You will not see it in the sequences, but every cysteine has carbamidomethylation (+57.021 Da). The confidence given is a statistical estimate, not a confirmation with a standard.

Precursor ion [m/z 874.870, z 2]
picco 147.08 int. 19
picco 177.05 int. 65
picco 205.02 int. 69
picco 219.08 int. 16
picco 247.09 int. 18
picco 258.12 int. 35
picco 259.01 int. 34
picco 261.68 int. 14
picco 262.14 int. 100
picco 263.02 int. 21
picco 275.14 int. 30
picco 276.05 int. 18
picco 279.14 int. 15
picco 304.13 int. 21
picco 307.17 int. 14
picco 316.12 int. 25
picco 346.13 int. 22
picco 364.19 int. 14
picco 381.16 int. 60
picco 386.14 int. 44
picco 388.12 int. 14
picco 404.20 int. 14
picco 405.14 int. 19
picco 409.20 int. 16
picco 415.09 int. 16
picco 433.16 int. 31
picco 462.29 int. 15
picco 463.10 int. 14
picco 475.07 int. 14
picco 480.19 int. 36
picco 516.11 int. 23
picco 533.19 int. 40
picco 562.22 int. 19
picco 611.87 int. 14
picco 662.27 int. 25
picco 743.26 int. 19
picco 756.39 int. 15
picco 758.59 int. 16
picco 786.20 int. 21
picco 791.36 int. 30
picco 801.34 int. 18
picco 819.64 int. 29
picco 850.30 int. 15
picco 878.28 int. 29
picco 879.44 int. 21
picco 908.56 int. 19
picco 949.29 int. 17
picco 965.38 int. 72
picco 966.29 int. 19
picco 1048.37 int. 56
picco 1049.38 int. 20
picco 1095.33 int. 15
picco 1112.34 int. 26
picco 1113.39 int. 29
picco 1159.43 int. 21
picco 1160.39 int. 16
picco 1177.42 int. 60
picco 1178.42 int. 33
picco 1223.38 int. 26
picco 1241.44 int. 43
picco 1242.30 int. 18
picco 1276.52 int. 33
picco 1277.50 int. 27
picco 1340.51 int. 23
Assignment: GFGFVEM(ox)SSEEEEQK (confidence 0.99)
Mods: oxidation on M7
Calculated mass: 1747.7247 Da
Matched intensity: 50%
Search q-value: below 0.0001
Protein: RNA-binding region RNP-1 (Tery_4701, Q10VR0)
Protein positions: 43-57
Explained peaks:
- y1+, 147.08
- a2+, 177.05
- b2+, 205.02
- y2-NH3+, 258.12
- b3+, 262.14
- y2+, 275.14
- a4+, 381.16
- y3-H2O+, 386.14
- y3+, 404.20
- b4+, 409.20
- a5+, 480.19
- y4-NH3+, 516.11
- y4+, 533.19
- y5+, 662.27
- y6+, 791.36
- y7+, 878.28
- y7+ 13C, 879.44
- y8+, 965.38
- y8+ 13C, 966.29
- y9-NH3+, 1095.33
- y9+, 1112.34
- y10+, 1241.44
- y10+ 13C, 1242.30
- y11+, 1340.51

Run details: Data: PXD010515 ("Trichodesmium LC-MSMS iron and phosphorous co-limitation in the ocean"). The sample derives from Trichodesmium erythraeum IMS101. Sample details: strain: IMS101. For digestion, trypsin was used. Instrument for these spectra: Orbitrap Fusion. Expect fragment mass errors of up to 0.5 m/z.